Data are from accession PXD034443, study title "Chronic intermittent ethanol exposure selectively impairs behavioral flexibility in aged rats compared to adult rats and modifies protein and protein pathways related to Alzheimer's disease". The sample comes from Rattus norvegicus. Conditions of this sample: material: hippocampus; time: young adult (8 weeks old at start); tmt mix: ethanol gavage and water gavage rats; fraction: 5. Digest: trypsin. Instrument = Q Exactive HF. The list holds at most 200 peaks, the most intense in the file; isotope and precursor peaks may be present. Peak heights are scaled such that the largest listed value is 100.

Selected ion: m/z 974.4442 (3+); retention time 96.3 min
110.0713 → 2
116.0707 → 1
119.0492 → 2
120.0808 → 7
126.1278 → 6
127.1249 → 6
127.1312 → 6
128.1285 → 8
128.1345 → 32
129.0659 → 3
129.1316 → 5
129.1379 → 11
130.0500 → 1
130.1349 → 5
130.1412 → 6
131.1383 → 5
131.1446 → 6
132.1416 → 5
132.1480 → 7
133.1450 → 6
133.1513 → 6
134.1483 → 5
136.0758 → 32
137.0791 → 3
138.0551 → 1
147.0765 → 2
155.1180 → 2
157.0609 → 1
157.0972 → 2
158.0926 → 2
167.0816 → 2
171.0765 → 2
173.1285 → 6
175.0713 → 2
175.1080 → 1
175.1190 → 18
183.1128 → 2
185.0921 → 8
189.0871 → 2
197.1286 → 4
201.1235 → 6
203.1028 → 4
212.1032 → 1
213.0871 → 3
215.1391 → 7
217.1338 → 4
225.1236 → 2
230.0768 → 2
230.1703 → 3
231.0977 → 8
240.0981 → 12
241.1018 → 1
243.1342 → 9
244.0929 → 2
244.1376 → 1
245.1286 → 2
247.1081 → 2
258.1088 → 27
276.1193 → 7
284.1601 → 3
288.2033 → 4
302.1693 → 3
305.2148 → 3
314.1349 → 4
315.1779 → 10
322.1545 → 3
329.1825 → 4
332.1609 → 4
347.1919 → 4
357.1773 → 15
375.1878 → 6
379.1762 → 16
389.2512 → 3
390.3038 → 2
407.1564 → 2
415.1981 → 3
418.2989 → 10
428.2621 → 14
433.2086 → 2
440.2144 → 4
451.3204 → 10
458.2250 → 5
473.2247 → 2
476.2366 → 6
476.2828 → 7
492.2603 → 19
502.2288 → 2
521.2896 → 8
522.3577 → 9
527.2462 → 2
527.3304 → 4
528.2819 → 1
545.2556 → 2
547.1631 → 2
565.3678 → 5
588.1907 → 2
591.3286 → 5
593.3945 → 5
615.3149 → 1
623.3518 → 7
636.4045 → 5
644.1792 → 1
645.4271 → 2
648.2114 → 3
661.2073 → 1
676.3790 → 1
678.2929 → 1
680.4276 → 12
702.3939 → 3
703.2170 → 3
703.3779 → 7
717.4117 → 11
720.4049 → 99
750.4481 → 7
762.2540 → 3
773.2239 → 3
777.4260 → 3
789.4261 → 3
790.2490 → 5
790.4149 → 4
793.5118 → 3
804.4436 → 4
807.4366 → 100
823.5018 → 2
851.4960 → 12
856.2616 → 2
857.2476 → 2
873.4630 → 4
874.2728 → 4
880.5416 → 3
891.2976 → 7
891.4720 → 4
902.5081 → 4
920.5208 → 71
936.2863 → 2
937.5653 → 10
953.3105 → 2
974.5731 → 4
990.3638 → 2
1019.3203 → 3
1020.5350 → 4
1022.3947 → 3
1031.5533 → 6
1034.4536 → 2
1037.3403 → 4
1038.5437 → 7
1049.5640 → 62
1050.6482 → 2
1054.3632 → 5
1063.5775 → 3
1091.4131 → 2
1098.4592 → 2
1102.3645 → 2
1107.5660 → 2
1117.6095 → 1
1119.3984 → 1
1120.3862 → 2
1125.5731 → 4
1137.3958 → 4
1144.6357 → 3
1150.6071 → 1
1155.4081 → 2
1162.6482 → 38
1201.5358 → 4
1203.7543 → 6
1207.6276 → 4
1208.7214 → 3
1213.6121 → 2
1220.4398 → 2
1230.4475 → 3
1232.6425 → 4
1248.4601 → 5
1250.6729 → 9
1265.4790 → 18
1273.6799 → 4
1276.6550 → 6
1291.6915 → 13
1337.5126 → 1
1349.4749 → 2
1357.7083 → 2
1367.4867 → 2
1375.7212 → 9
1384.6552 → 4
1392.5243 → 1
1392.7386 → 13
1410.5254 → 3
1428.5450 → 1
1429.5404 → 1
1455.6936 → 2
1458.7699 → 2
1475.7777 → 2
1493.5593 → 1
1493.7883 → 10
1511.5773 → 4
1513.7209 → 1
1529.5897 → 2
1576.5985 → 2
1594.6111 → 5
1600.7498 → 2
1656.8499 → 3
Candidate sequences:
  SSTVTSDDNDNEYTTELELSPFSTIR (99%)
Modified residues: none
Chemical formula: C122H189N31O52
Theoretical neutral mass: 2920.3098 Da
Intensity explained: 67%
Neutral mass: 2920.311 Da
Residues whose order the peaks leave open: S6-D7, D8-D10, N11-E12
Fragment matches:
120.0808,Imm-F
126.1278,tag reporter
127.1249,tag reporter
127.1312,tag reporter
128.1285,tag reporter
128.1345,tag reporter
129.1316,tag reporter
129.1379,tag reporter
130.1349,tag reporter
130.1412,tag reporter
131.1383,tag reporter
131.1446,tag reporter
132.1416,tag reporter
132.1480,tag reporter
133.1450,tag reporter
133.1513,tag reporter
134.1483,tag reporter
136.0758,Imm-Y
137.0791,Imm-Y iso1
147.0765,a2
157.0609,b2-H2O
157.0972,int. SP-CO
158.0926,y1-NH3
167.0816,int. SP-H2O
171.0765,int. ST-H2O
173.1285,int. TV-CO
175.0713,b2
175.1080,int. TT-CO
175.1190,y1
183.1128,int. TV-H2O
185.0921,int. SP
189.0871,int. ST
197.1286,int. TI-H2O
201.1235,int. TV
203.1028,int. TT
213.0871,int. TE-H2O
215.1391,int. TI
217.1338,int. PF-CO
225.1236,int. EL-H2O
230.0768,int. DN
231.0977,int. TE
243.1342,int. EL
244.0929,int. NE
244.1376,int. EL iso1
245.1286,int. PF
258.1088,b3-H2O
276.1193,b3
284.1601,int. TVT-H2O
288.2033,y2
302.1693,int. TVT
332.1609,int. SPF
347.1919,a4
357.1773,b4-H2O
375.1878,b4
389.2512,y3
407.1564,int. NEY
433.2086,int. PFST
458.2250,b5-H2O
473.2247,int. TELE
476.2366,b5
476.2828,y4
545.2556,b6-H2O
623.3518,y5
678.2929,b7
702.3939,y6-H2O
703.3779,y6-NH3
720.4049,y6
789.4261,y7-H2O
790.4149,y7-NH3
807.4366,y7
902.5081,y8-H2O
920.5208,y8
1022.3947,b10
1031.5533,y9-H2O
1049.5640,y9
1119.3984,b11-NH3
1144.6357,y10-H2O
1162.6482,y10
1248.4601,b12-NH3
1265.4790,b12
1273.6799,y11-H2O
1291.6915,y11
1375.7212,y12-NH3
1392.7386,y12
1410.5254,b13-H2O
1428.5450,b13
1429.5404,b13 iso1
1475.7777,y13-H2O
1493.7883,y13
1511.5773,b14-H2O
1529.5897,b14
1656.8499,y14